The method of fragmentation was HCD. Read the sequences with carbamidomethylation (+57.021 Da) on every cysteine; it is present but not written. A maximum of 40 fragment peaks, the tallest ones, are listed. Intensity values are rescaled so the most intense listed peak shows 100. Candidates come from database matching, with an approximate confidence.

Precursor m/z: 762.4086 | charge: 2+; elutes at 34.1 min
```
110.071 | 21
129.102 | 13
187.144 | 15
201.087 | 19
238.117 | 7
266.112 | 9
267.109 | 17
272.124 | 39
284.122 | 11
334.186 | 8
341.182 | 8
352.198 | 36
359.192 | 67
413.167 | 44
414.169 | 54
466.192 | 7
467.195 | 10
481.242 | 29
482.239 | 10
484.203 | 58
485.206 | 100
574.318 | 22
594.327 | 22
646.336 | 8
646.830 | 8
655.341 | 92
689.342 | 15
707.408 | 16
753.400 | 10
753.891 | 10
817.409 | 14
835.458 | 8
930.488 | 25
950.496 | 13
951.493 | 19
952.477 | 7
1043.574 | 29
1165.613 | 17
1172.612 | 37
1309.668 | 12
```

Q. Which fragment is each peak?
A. y3 +PDK (359.192); y5 +SK (574.318); y6 +D (689.342); y7 +Q (817.409); y8 +L (930.488); y9 +L (1043.574); y10 +E (1172.612); y11 +H (1309.668); y11++ (655.341); b3 +TIH (352.198); b4 +E (481.242); b5 +L (594.327); b6 +L (707.408); b7 +Q (835.458); b8 +D (950.496); b10 +SK (1165.613); y1-H2O (129.102); y3-H2O (341.182); y11-H2O++ (646.336); y11-NH3++ (646.830); b3-H2O (334.186); a2 (187.144); p-H2O++ (753.400); p-NH3++ (753.891); HE internal (267.109); immonium H (110.071)

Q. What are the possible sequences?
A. TIHELLQDSKPDK [firm]

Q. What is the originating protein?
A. Coiled-coil domain-containing protein 107 (CCDC107, Q8WV48), residues 155 to 167.

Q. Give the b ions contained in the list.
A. b3, b4, b5, b6, b7, b8 and b10.